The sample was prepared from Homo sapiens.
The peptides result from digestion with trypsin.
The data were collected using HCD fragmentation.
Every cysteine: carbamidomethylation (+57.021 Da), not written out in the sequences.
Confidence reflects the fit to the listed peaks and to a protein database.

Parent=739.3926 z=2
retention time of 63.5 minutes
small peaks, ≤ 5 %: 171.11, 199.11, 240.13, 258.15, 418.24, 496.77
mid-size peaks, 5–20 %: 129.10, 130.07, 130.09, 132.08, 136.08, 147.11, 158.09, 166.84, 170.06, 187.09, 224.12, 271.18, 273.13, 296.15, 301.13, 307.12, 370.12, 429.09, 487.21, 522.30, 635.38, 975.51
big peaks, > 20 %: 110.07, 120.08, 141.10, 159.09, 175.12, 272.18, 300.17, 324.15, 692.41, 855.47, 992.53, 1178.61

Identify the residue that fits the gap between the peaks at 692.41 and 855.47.
For a gap of 163.06, the match is tyrosine (Y), with residue mass 163.06.

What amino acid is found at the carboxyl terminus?
It is arginine (R).

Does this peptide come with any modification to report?
No, none to report.

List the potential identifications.
LWWHYGISFLR
Probability: 0.99
Competing matches: none

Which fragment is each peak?
110.07 imm(H)
120.08 imm(F)
136.08 imm(Y)
158.09 y1-NH3
159.09 imm(W)
171.11 int. GI
175.12 y1
240.13 int. GIS-H2O
258.15 int. GIS
271.18 y2-NH3
272.18 a2
273.13 int. HY-CO
296.15 int. WH-CO
300.17 b2
301.13 int. HY
324.15 int. WH
418.24 y3-NH3
487.21 int. WHY
496.77 y8^2+
522.30 y4
635.38 y5
692.41 y6
855.47 y7
975.51 y8-NH3
992.53 y8
1178.61 y9

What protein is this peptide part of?
Prenylcysteine oxidase 1-like (PCYOX1L, Q8NBM8), residues 133 to 143.